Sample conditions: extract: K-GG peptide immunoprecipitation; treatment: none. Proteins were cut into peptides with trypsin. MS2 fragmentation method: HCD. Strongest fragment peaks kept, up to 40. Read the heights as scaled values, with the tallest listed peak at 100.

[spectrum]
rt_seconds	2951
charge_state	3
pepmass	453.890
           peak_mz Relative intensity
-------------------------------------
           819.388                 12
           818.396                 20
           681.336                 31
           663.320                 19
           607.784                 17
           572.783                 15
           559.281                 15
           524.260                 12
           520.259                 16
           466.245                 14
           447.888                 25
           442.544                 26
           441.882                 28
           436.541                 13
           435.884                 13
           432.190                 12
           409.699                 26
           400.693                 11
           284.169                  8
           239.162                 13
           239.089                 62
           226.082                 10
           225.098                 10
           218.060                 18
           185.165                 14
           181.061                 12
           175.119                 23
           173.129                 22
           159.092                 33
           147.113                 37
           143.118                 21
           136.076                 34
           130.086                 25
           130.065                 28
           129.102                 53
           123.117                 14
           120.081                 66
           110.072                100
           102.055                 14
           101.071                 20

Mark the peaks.
147.113 -> y1, 284.169 -> y2, 681.336 -> y5, 818.396 -> y6, 409.699 -> y6(2+), 466.245 -> y7(2+), 559.281 -> y8(2+), 129.102 -> y1-18, 130.086 -> y1-17, 663.320 -> y5-18, 400.693 -> y6-18(2+), 607.784 -> y9-17(2+), 225.098 -> b2-18, 226.082 -> b2-17, 524.260 -> b4-18, 101.071 -> a1, 447.888 -> precursor-18(3+), 110.072 -> imm H, 120.081 -> imm F, 136.076 -> imm Y, 159.092 -> imm W

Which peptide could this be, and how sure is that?
QNWLHSYFHK
Reliability: very high
Not ruled out: none close

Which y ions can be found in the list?
y1, y2, y5, y6, y7 and y8.

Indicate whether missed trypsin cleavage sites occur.
No missed sites.

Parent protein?
Tyrosyl-DNA phosphodiesterase 1 (TDP1, Q9NUW8), residues 470 to 479.